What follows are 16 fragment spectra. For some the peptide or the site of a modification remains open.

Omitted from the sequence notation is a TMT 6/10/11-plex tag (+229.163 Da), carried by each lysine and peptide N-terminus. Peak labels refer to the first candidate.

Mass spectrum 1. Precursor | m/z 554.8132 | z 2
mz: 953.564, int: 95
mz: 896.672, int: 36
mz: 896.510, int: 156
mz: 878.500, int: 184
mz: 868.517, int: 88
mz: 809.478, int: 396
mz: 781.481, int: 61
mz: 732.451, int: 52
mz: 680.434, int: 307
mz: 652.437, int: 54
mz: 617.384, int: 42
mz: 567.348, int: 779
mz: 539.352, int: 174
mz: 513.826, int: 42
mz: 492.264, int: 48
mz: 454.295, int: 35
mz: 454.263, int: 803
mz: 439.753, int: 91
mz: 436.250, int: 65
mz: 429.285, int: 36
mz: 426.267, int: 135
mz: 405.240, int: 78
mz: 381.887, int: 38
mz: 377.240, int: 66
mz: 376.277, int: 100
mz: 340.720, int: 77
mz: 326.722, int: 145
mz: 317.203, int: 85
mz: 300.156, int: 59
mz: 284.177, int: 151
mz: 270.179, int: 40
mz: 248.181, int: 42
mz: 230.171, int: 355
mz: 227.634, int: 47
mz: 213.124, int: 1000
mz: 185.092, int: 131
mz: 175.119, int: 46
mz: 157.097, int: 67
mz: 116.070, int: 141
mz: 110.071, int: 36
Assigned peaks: 110.071 is H immonium, 116.070 is y(1), 157.097 is SP-28 internal, 185.092 is SP internal, 213.124 is y(2), 230.171 is intact tag, 300.156 is y(3), 317.203 is b(1), 340.720 is b(4)^2, 405.240 is b(5)^2, 426.267 is a(2), 436.250 is b(2)-18, 439.753 is b(6)-18^2, 454.263 is b(2), 539.352 is a(3), 567.348 is b(3), 652.437 is a(4), 680.434 is b(4), 781.481 is a(5), 809.478 is b(5), 868.517 is a(6), 878.500 is b(6)-18, 896.510 is b(6)
Candidate: SHLIESPP
Assignment confidence: firm, 99%
Not ruled out: none
Mass error: -0.8 ppm
Matched intensity: 83%
Precursor neutral mass: 1107.612 Da
Residues the ladder does not order: none

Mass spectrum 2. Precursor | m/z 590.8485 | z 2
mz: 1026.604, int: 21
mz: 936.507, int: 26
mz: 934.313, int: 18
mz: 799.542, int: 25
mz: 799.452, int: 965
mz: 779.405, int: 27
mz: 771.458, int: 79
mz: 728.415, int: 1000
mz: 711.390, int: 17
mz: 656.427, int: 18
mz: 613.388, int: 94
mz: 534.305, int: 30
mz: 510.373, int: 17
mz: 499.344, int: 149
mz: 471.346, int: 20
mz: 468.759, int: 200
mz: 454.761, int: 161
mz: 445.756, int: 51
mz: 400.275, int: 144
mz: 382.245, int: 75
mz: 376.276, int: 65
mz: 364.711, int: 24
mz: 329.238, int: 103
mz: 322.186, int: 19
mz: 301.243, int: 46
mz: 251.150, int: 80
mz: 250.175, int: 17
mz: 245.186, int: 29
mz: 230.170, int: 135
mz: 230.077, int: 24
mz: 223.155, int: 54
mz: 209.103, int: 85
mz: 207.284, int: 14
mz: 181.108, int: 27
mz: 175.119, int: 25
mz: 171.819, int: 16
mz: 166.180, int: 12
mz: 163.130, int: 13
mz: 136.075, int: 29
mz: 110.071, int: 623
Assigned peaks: 110.071 is H immonium, 181.108 is AH-28 internal, 209.103 is AH internal, 223.155 is HL-28 internal, 230.077 is ND internal, 230.170 is intact tag, 245.186 is y(2), 251.150 is HL internal, 301.243 is a(1), 322.186 is AHL internal, 329.238 is b(1), 382.245 is y(3), 400.275 is b(2), 468.759 is b(7)^2, 471.346 is a(3), 499.344 is b(3), 613.388 is b(4), 711.390 is b(5)-17, 728.415 is b(5), 771.458 is a(6), 799.452 is b(6), 936.507 is b(7)
Candidate: VAVNDAHLL
Assignment confidence: firm, 99%
Not ruled out: none
Mass error: +0.8 ppm
Matched intensity: 87%
Precursor neutral mass: 1179.682 Da
Residues the ladder does not order: none

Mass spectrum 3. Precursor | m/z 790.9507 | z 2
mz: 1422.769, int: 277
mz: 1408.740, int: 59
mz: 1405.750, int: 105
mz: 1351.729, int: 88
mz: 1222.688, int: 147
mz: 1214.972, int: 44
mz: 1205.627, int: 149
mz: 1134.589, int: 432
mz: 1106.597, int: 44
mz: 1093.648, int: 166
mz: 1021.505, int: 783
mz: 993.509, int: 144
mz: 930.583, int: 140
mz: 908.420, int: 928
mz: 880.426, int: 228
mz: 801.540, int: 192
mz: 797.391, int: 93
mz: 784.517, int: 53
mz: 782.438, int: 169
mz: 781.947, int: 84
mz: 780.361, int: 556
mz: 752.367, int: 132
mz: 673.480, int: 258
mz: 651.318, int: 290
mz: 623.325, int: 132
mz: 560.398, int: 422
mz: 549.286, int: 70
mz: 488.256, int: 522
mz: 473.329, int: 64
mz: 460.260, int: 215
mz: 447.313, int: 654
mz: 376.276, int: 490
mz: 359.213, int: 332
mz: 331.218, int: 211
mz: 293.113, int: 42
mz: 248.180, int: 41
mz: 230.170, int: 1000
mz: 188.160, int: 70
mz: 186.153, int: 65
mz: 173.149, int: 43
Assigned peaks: 230.170 is intact tag, 293.113 is EY internal, 331.218 is a(1), 359.213 is b(1), 376.276 is y(1), 447.313 is y(2), 460.260 is a(2), 488.256 is b(2), 560.398 is y(3), 623.325 is a(3), 651.318 is b(3), 673.480 is y(4), 752.367 is a(4), 780.361 is b(4), 781.947 is prec-18^2, 782.438 is prec-17^2, 784.517 is y(5)-17, 801.540 is y(5), 880.426 is a(5), 908.420 is b(5), 930.583 is y(6), 993.509 is a(6), 1021.505 is b(6), 1093.648 is y(7), 1106.597 is a(7), 1134.589 is b(7), 1205.627 is b(8), 1222.688 is y(8)
Candidate: Q(deam)EYEQLIAK
Assignment confidence: firm, 99%
Not ruled out: none
Mass error: +0.3 ppm
Matched intensity: 90%
Precursor neutral mass: 1579.887 Da
Residues the ladder does not order: none

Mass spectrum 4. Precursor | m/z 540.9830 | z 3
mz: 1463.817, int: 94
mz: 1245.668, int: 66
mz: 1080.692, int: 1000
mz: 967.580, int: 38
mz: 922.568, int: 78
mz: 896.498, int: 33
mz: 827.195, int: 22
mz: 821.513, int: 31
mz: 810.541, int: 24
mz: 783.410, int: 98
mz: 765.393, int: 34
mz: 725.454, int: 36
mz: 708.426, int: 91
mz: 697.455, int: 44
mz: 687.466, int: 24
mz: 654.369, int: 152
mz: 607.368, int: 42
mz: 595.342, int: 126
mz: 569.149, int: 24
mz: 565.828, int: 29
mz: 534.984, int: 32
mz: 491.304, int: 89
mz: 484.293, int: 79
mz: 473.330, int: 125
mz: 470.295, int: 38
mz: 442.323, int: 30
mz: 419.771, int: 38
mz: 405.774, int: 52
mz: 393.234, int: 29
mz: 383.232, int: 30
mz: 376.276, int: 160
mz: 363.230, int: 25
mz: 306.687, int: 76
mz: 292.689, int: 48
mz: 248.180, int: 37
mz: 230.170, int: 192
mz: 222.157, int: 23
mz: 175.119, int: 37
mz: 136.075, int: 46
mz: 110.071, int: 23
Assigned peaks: 136.075 is Y immonium, 230.170 is intact tag, 306.687 is b(3)^2, 363.230 is b(4)^2, 376.276 is y(1), 419.771 is b(5)^2, 484.293 is b(6)^2, 491.304 is y(2), 534.984 is prec-18^3, 565.828 is b(7)^2, 595.342 is b(3)-17, 654.369 is y(3), 697.455 is a(4), 708.426 is b(4)-17, 725.454 is b(4), 765.393 is y(4)-18, 783.410 is y(4), 821.513 is b(5)-17, 896.498 is y(5), 967.580 is b(6), 1245.668 is b(8)
Candidate: RPELIEYDK
Assignment confidence: firm, 99%
Not ruled out: none
Mass error: -1.0 ppm
Matched intensity: 46%
Precursor neutral mass: 1619.927 Da
Residues the ladder does not order: R1-E3

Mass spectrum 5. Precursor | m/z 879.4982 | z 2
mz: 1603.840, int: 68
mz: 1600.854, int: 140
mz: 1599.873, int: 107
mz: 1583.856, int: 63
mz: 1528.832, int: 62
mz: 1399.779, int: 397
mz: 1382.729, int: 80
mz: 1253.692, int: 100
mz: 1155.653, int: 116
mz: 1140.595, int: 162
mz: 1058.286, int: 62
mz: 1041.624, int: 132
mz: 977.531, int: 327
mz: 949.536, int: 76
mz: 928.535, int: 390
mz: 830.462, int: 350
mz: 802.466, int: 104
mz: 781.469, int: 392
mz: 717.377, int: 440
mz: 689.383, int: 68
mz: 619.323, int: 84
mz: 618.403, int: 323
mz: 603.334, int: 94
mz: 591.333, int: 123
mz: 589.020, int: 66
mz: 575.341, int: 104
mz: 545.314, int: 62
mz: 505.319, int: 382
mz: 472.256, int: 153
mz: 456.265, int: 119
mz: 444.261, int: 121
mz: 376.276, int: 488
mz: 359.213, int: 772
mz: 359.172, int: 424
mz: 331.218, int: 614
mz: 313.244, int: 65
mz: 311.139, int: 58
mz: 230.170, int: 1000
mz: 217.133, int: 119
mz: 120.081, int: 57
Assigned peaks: no assignments
Candidate: unknown
Precursor neutral mass: 1756.982 Da

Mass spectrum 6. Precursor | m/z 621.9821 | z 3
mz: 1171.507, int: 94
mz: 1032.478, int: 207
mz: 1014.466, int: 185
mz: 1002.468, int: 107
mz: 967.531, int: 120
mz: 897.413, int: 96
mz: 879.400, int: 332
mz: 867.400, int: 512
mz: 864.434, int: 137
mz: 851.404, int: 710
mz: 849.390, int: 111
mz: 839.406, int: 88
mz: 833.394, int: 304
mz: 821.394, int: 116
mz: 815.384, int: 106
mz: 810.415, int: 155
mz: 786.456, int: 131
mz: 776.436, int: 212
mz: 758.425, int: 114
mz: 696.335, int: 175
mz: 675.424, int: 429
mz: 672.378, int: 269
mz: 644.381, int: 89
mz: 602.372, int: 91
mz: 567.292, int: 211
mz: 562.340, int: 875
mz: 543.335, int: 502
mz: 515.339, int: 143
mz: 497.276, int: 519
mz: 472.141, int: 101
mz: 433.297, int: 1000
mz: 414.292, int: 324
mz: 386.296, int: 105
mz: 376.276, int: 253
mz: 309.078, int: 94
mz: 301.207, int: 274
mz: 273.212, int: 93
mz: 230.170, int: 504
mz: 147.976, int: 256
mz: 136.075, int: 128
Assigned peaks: 136.075 is Y immonium, 230.170 is intact tag, 273.212 is a(1), 301.207 is b(1), 376.276 is y(1), 386.296 is a(2), 414.292 is b(2), 433.297 is y(2), 515.339 is a(3), 543.335 is b(3), 562.340 is y(3), 675.424 is y(4), 696.335 is b(4), 786.456 is y(5)-18, 879.400 is b(6)-18, 897.413 is b(6), 967.531 is y(6), 1171.507 is b(8)-18
Candidate: ALEESNYELEGK with an aluminium ion in place of three protons (+23.958 Da) (unlocalised)
Assignment confidence: good, 90%
Not ruled out: none
Precursor neutral mass: 1862.924 Da

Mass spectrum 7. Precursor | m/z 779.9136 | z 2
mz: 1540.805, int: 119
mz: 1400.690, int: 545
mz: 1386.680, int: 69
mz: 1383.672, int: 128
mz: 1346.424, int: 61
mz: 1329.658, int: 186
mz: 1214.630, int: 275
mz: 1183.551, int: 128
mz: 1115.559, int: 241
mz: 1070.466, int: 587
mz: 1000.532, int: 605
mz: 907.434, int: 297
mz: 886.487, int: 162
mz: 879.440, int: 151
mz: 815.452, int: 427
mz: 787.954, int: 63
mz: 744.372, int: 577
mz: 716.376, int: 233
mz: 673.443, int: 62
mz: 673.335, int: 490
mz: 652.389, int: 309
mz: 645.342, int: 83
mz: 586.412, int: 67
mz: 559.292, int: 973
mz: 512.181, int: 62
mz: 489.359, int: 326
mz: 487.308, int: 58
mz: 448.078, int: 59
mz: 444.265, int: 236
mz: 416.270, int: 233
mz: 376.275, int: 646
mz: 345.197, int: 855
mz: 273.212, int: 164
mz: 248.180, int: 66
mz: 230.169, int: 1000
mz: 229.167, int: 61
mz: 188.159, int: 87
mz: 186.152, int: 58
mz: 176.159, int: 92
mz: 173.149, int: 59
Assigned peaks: 230.169 is intact tag, 345.197 is b(1), 376.275 is y(1), 416.270 is a(2), 444.265 is b(2), 489.359 is y(2), 512.181 is NAYM(diox) internal, 559.292 is b(3), 645.342 is a(4), 652.389 is y(3), 673.335 is b(4), 716.376 is a(5), 744.372 is b(5), 815.452 is y(4), 879.440 is a(6), 886.487 is y(5), 907.434 is b(6), 1000.532 is y(6), 1070.466 is b(7), 1115.559 is y(7), 1183.551 is b(8), 1214.630 is y(8)
Candidate: DVDNAYM(diox)IK
Assignment confidence: good, 90%
Not ruled out: none
Mass error: +0.8 ppm
Matched intensity: 82%
Precursor neutral mass: 1557.813 Da
Residues the ladder does not order: none

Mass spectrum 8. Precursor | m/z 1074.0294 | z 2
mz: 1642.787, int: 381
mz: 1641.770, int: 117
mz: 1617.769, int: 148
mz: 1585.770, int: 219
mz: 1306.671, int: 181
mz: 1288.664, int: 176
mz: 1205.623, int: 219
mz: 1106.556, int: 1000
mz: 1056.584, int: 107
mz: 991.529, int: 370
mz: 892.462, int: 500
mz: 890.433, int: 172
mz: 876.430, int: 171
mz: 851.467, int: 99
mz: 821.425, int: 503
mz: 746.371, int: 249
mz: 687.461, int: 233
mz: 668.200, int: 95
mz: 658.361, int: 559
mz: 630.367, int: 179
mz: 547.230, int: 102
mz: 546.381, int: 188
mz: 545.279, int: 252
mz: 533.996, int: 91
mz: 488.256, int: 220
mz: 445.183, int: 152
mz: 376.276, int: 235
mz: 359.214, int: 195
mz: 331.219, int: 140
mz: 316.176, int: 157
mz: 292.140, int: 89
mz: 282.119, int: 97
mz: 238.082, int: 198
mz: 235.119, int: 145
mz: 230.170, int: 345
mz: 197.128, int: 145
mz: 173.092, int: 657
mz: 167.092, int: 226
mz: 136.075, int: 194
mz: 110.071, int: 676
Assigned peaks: 110.071 is H immonium, 136.075 is Y immonium, 173.092 is y(2), 197.128 is PV internal, 230.170 is intact tag, 235.119 is HP internal, 292.140 is GHP internal, 331.219 is a(1), 359.214 is b(1), 488.256 is b(2), 545.279 is b(3), 630.367 is a(4), 658.361 is b(4), 821.425 is b(5), 892.462 is b(6), 991.529 is b(7), 1106.556 is b(8), 1205.623 is b(9), 1288.664 is b(10)-18, 1306.671 is b(10)
Candidate: EEGLYAVDVTYDGHPVPG
Assignment confidence: firm, 99%
Not ruled out: none
Mass error: +1.0 ppm
Matched intensity: 66%
Precursor neutral mass: 2146.044 Da
Residues the ladder does not order: Y11-V16, P17-G18

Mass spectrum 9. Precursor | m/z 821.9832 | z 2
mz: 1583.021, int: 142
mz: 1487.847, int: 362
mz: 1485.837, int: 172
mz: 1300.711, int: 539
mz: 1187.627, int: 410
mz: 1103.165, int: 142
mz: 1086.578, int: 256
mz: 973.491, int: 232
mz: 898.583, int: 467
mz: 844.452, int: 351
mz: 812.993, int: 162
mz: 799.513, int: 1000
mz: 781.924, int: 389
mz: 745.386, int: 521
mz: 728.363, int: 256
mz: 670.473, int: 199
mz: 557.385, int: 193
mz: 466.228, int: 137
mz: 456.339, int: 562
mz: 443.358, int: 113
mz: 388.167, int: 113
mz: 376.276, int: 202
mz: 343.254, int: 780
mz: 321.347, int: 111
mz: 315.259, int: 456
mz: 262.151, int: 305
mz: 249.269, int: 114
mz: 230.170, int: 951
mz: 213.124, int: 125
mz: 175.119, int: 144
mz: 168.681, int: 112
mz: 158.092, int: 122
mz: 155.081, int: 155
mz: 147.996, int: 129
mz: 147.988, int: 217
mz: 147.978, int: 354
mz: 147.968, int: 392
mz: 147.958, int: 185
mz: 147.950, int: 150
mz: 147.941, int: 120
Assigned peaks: 155.081 is PG internal, 158.092 is y(1)-17, 175.119 is y(1), 230.170 is intact tag, 262.151 is y(2), 315.259 is a(1), 343.254 is b(1), 456.339 is b(2), 557.385 is b(3), 670.473 is b(4), 728.363 is y(7)-17, 745.386 is y(7), 799.513 is b(5), 844.452 is y(8), 898.583 is b(6), 973.491 is y(9), 1086.578 is y(10), 1187.627 is y(11), 1300.711 is y(12)
Candidate: LLTLEVPGVTESR
Assignment confidence: firm, 99%
Not ruled out: none
Mass error: +0.9 ppm
Matched intensity: 67%
Precursor neutral mass: 1641.952 Da
Residues the ladder does not order: P7-E11

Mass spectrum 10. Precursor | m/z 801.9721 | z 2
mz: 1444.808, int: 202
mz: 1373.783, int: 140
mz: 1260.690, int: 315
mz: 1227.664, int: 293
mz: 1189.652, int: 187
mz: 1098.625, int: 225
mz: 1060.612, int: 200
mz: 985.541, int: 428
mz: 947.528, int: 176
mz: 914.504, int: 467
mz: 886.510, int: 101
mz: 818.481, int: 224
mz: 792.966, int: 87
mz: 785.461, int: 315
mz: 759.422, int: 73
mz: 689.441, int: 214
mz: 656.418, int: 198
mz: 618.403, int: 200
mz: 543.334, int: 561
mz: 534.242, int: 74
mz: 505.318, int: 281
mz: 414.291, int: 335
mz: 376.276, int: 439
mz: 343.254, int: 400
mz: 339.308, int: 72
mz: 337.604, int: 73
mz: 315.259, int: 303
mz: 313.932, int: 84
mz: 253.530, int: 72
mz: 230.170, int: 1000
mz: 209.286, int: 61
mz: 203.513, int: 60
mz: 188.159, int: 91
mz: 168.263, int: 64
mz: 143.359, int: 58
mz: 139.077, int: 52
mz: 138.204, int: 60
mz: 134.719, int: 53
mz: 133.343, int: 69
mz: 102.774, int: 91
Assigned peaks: 230.170 is intact tag, 315.259 is a(1), 343.254 is b(1), 376.276 is y(1), 414.291 is b(2), 505.318 is y(2), 543.334 is b(3), 618.403 is y(3), 656.418 is b(4), 689.441 is y(4), 785.461 is b(5), 792.966 is prec-18^2, 818.481 is y(5), 886.510 is a(6), 914.504 is b(6), 947.528 is y(6), 985.541 is b(7), 1060.612 is y(7), 1098.625 is b(8), 1189.652 is y(8), 1227.664 is b(9), 1260.690 is y(9)
Candidate: LAELEEALQ(deam)K
Assignment confidence: firm, 99%
Not ruled out: none
Mass error: +0.9 ppm
Matched intensity: 83%
Precursor neutral mass: 1601.930 Da
Residues the ladder does not order: none

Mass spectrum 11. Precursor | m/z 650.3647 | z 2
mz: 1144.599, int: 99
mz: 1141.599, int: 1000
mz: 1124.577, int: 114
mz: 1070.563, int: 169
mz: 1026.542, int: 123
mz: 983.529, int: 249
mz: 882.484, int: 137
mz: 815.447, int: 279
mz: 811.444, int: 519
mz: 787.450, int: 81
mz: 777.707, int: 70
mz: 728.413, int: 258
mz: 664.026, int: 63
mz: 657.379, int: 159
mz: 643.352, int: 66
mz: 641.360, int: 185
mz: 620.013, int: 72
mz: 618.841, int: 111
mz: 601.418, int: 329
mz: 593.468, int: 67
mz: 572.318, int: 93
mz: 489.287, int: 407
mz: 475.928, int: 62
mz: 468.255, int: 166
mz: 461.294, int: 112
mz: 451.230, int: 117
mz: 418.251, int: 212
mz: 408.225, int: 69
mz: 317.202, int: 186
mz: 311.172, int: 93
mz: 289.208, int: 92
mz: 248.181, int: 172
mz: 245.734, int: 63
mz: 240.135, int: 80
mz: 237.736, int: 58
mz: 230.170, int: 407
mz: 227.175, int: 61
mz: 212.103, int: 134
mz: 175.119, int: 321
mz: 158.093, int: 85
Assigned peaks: 158.093 is y(1)-17, 175.119 is y(1), 212.103 is PN internal, 230.170 is intact tag, 240.135 is APA internal, 289.208 is a(1), 311.172 is PNV internal, 317.202 is b(1), 418.251 is b(2), 461.294 is a(3), 468.255 is y(4)-17, 489.287 is b(3), 572.318 is y(5), 641.360 is prec-18^2, 643.352 is y(6), 657.379 is b(5), 728.413 is b(6), 787.450 is a(7), 811.444 is y(8), 815.447 is b(7), 882.484 is y(9), 983.529 is y(10), 1026.542 is b(9)
Candidate: STAPAASPNVR
Assignment confidence: firm, 99%
Not ruled out: none
Mass error: +0.2 ppm
Matched intensity: 62%
Precursor neutral mass: 1298.715 Da
Residues the ladder does not order: P4-A5, P8-N9

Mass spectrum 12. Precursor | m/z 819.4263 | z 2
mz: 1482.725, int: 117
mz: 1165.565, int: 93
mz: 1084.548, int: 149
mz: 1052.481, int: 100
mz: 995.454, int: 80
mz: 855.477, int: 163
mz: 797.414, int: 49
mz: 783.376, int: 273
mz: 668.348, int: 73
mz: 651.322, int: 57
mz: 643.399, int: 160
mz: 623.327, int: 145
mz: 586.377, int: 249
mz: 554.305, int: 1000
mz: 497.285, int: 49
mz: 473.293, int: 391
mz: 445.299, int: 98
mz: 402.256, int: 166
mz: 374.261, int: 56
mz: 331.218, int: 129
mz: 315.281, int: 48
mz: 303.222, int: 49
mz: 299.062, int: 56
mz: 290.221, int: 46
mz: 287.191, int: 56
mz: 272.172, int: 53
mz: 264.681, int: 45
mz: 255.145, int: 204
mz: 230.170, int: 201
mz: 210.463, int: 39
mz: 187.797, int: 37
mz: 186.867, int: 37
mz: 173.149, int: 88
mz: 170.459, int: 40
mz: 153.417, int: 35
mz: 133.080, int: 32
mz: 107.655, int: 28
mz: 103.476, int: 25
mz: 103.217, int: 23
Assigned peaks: 230.170 is intact tag, 255.145 is y(2)-17, 272.172 is y(2), 303.222 is a(1), 331.218 is b(1), 374.261 is a(2), 402.256 is b(2), 445.299 is a(3), 473.293 is b(3), 497.285 is y(5), 554.305 is y(6), 586.377 is b(4), 643.399 is b(5), 783.376 is y(8), 855.477 is b(7), 995.454 is y(10), 1052.481 is y(11), 1084.548 is b(9), 1165.565 is y(12)
Candidate: TAALGPDNN(deam)GGPAPR
Assignment confidence: good, 85%
Not ruled out: TAALGPDN(deam)NGGPAPR, speculative, 10%
Mass error: +0.5 ppm
Matched intensity: 77%
Precursor neutral mass: 1636.838 Da
Residues the ladder does not order: P6-D7, N8-N9, G11-A13, P14-R15

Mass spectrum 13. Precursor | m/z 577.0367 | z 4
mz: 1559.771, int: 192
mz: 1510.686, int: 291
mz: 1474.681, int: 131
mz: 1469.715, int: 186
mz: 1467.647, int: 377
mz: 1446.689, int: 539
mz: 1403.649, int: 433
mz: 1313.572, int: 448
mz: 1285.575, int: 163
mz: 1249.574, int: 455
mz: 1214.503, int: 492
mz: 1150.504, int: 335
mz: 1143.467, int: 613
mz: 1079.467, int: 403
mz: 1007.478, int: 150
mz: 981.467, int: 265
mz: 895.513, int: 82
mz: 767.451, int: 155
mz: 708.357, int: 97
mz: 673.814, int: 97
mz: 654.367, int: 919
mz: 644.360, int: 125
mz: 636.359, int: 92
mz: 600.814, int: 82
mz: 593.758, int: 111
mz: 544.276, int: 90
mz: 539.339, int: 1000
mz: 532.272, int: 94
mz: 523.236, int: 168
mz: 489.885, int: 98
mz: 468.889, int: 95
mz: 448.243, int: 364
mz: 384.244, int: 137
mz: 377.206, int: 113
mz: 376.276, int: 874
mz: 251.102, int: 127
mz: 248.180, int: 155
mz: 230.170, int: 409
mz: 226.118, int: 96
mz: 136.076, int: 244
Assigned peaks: 136.076 is Y immonium, 226.118 is PGA internal, 230.170 is intact tag, 376.276 is y(1), 377.206 is b(1), 384.244 is b(2)-64, 448.243 is b(2), 539.339 is y(2), 636.359 is y(3)-18, 644.360 is b(4)-64, 654.367 is y(3), 708.357 is b(4), 767.451 is y(4), 895.513 is y(6), 1079.467 is b(8)-64, 1143.467 is b(8), 1150.504 is b(9)-64, 1214.503 is b(9), 1249.574 is b(10)-64, 1285.575 is a(10), 1313.572 is b(10), 1403.649 is b(12)-64, 1467.647 is b(12), 1469.715 is y(12), 1474.681 is b(13)-64
Candidate: M(ox)APYQGPDAVPGALDYK and a calcium ion in place of two protons (+37.947 Da), position not fixed by the fragments
Assignment confidence: good, 90%
Not ruled out: none
Precursor neutral mass: 2304.118 Da

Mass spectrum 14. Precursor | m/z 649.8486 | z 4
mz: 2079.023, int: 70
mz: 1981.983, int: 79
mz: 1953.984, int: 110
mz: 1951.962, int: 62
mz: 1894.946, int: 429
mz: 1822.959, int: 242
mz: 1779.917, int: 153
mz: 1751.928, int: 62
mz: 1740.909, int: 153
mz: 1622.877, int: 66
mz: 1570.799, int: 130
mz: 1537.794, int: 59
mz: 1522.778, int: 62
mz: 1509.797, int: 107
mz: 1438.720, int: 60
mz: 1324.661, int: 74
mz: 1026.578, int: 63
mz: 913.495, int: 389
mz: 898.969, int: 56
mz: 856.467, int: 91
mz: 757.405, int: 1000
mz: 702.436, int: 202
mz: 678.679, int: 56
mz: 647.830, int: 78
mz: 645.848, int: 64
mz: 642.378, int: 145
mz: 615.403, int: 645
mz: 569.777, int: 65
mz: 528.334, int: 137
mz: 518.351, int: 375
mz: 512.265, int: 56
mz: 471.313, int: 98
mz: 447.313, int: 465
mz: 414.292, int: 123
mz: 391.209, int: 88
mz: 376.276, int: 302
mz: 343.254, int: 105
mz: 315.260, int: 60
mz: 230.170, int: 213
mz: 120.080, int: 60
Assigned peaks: no assignments
Candidate: no reliable match
Precursor neutral mass: 2595.365 Da

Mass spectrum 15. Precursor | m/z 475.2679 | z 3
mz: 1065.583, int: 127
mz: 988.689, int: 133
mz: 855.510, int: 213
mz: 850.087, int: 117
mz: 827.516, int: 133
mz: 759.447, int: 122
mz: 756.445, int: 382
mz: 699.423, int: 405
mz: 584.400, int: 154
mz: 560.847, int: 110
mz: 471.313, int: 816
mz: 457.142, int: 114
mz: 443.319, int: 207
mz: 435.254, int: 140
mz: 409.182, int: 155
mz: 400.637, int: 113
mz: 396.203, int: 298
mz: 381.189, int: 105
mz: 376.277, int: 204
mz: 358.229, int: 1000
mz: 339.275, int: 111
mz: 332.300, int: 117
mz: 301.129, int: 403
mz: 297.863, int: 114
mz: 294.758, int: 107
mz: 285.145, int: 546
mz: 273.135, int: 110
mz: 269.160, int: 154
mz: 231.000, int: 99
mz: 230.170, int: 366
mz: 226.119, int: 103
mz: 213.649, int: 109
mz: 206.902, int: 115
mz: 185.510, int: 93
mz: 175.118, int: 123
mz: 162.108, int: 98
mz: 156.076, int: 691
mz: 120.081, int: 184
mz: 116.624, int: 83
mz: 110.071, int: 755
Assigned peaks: 110.071 is H immonium, 156.076 is y(1), 230.170 is intact tag, 269.160 is y(2), 273.135 is HY-28 internal, 285.145 is y(4)^2, 301.129 is HY internal, 358.229 is b(1), 409.182 is DGVH internal, 443.319 is a(2), 471.313 is b(2), 584.400 is b(3), 699.423 is b(4), 756.445 is b(5), 827.516 is a(6), 855.510 is b(6)
Candidate: QILDGVHYLH
Assignment confidence: firm, 99%
Not ruled out: none
Mass error: -0.3 ppm
Matched intensity: 68%
Precursor neutral mass: 1422.782 Da
Residues the ladder does not order: H7-Y8

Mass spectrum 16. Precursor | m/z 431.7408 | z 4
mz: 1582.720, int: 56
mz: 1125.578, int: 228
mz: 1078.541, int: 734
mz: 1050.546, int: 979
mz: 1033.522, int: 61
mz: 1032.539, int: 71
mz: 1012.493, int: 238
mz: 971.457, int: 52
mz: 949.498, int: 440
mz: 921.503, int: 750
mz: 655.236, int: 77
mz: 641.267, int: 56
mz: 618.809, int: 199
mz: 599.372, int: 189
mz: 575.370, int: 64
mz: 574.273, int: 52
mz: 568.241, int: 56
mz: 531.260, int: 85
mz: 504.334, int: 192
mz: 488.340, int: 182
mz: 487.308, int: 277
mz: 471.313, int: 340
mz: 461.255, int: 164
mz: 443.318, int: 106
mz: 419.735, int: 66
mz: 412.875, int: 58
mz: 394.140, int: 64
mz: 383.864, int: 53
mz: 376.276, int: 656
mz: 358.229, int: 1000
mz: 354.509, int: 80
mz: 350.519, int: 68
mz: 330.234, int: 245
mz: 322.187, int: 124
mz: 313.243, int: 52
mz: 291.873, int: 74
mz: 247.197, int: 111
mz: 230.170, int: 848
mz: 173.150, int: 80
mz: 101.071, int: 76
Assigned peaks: 101.071 is Q immonium, 230.170 is intact tag, 330.234 is a(1), 358.229 is b(1), 376.276 is y(1), 443.318 is a(2), 471.313 is b(2), 487.308 is y(2)-17, 504.334 is y(2), 575.370 is y(3), 599.372 is b(3), 618.809 is y(9)-17^2, 1012.493 is y(7), 1050.546 is a(7), 1078.541 is b(7), 1125.578 is y(8)
Candidate: QLQLAQEAAQK with a calcium ion in place of two protons (+37.947 Da); the site is not settled
Assignment confidence: good, 90%
Not ruled out: none
Precursor neutral mass: 1722.934 Da

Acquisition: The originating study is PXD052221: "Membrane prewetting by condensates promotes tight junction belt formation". The sample material stems from Canis lupus familiaris. The digest was prepared with trypsin. Recorded on Orbitrap Fusion Lumos.